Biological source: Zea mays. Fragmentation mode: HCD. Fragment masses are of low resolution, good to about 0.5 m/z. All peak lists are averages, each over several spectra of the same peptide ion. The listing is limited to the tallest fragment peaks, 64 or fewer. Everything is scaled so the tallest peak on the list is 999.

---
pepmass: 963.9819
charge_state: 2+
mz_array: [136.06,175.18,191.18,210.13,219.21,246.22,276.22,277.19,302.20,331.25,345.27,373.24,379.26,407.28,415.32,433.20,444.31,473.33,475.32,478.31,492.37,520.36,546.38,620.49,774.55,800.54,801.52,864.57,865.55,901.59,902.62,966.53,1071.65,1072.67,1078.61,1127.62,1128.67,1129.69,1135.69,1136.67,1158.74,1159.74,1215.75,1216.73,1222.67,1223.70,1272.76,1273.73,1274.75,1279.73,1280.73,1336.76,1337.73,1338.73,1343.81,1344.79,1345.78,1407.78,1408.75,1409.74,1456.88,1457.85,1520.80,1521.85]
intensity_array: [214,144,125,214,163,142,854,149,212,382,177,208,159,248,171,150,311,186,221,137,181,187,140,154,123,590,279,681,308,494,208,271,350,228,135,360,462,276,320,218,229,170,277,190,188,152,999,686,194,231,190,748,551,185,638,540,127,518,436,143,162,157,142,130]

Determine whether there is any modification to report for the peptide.
Yes, the peptide is modified: oxidation on M14.

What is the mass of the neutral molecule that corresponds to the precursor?
1925.949 Da, calculated as (m/z − 1.00728) × 2.

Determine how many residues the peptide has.
19 residues.

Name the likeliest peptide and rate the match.
AFGMLAGGSGITPM(ox)FQVAR
Probability correct: 0.99

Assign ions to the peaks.
276.22 = b3+ | 1336.76 = y13+ | 864.57 = y7+ | 1337.73 = y13+ iso1 | 1407.78 = y14+ | 1408.75 = y14+ iso1 | 1135.69 = y10+ | 865.55 = y7+ iso1 | 407.28 = b4+ | 1279.73 = y12+ | 1136.67 = y10+ iso1 | 1280.73 = y12+ iso1 | 1222.67 = y11+ | 520.36 = b5+ | 473.33 = y4+ | 492.37 = a5+ | 345.27 = y3+ | 219.21 = b2+ | 379.26 = a4+ | 620.49 = y5+ | 1223.70 = y11+ iso1 | 175.18 = y1+ | 1520.80 = y15+ | 246.22 = y2+ | 1078.61 = y9+ | 1521.85 = y15+ iso1 | 191.18 = a2+

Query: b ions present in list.
b2, b3, b4 and b5.